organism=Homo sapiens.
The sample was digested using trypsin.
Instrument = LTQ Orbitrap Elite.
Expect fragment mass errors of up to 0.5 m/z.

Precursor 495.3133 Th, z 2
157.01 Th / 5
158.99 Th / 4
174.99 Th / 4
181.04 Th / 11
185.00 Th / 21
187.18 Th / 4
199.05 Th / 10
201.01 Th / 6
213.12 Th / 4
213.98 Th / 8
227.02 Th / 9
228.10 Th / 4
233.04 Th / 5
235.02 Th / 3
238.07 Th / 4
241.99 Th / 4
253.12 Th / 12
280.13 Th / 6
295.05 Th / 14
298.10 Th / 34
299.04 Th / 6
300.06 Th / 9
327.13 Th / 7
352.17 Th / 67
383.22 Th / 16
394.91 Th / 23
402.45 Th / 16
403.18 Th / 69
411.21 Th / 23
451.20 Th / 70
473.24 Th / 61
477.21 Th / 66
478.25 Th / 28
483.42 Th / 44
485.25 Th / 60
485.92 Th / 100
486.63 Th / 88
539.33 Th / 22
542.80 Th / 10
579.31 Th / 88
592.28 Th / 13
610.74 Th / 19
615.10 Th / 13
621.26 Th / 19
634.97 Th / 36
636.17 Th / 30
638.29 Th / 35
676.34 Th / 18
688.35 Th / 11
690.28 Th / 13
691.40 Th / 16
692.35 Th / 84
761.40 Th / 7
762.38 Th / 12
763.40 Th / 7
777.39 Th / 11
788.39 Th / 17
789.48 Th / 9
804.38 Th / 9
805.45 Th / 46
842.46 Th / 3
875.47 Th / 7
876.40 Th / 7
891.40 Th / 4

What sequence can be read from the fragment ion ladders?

For the precursor at m/z 495.3133 in charge state 2+, the neutral mass is 988.612 Da.

y series read C-terminus first; origin at water plus a proton (19.018):
y 181.04: +162.02 = unidentified residues
y 295.05: +114.01 = N
y 352.17: +57.12 = G
y 451.20: +99.03 = V
y 579.31: +128.11 = K/Q
y 692.35: +113.04 = L/I
y 805.45: +113.10 = L/I
Difference between MH+ and the last y ion: 184.17 = possibly A + L/I, or P + S

Reading the b ions from the N-terminus, with a proton (1.007) as the start:
b2 185.00: +183.99 = possibly A + L/I, or P + S
b3 298.10: +113.10 = L/I
b4 411.21: +113.11 = L/I
b5 539.33: +128.12 = K/Q
b6 638.29: +98.96 = V
The whole peptide (MH+ - H2O) lies 333.32 above the last b ion, matching possibly F + W, or M(+15.99) + W

Result: [gap 183.99]LL(K/Q)VGN[gap 162.02], incomplete where a mass is shown. Each L may be isoleucine.

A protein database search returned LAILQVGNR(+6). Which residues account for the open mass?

183.99 Da is LA, whose residues add up to 184.121.
162.02 Da is R(+6), whose residues add up to 162.121.
Whole peptide: calculated 988.612 Da, measured 988.612.

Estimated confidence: firm, 99%
What each peak is: 157.01 (a2); 181.04 (y1); 185.00 (b2); 280.13 (b3-H2O); 295.05 (y2); 298.10 (b3); 352.17 (y3); 383.22 (a4); 403.18 (y7++); 411.21 (b4); 451.20 (y4); 485.92 (prec-H2O++); 539.33 (b5); 579.31 (y5); 621.26 (b6-NH3); 638.29 (b6); 692.35 (y6); 788.39 (y7-NH3); 789.48 (y7-NH3 M+1); 805.45 (y7)